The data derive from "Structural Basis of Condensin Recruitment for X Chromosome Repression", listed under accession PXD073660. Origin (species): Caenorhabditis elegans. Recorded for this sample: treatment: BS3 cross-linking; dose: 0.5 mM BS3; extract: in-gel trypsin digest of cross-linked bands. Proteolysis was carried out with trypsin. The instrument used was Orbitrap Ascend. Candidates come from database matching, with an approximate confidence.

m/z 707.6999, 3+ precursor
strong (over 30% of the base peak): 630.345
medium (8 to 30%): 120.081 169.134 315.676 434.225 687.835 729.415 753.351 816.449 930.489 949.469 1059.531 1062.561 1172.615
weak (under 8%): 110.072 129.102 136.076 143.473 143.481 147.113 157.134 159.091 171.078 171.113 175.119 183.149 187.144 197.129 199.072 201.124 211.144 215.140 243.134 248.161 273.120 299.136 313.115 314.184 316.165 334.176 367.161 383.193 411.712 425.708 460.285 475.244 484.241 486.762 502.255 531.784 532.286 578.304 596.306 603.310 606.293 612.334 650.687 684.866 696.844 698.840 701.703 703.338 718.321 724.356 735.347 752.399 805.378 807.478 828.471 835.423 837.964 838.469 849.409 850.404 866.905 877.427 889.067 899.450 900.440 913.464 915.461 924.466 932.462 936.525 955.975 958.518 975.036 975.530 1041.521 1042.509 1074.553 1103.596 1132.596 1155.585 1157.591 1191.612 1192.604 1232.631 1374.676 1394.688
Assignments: y1 (147.113), y2 (248.161), y4 (434.225), y6 (630.345), y6 2+ (315.676), y7 (729.415), y8 (816.449), y9 (930.489), y10 (1059.531), y11 (1172.615), y13 2+ (684.866), y18 2+ (958.518), b2 (334.176), b5 (606.293), b6 (753.351), b7 (850.404), b7 2+ (425.708), b8 (949.469), b8 2+ (475.244), b9 (1062.561), b9 2+ (531.784), b10 (1191.612), b10 2+ (596.306), b12 2+ (696.844), y1-H2O (129.102), y6-H2O (612.334), y9-NH3 (913.464), y10-H2O (1041.521), y10-NH3 (1042.509), y11-NH3 (1155.585), y11-NH3 2+ (578.304), b2-H2O (316.165), b6-H2O (735.347), b12-H2O (1374.676), b12-H2O 2+ (687.835), p-H2O 3+ (701.703), int. PV-CO (169.134), int. PV (197.129), int. IE-CO (215.140), int. IE (243.134), int. SGQ (273.120), int. PVGE (383.193), int. PVGET (484.241), immonium F (120.081), immonium Y (136.076), b9 2+ iso1 (532.286)
Putative peptide: [Acetyl]-YKSGQFPVIENSVPVGETK [moderate]
Observed mass: 2120.078 Da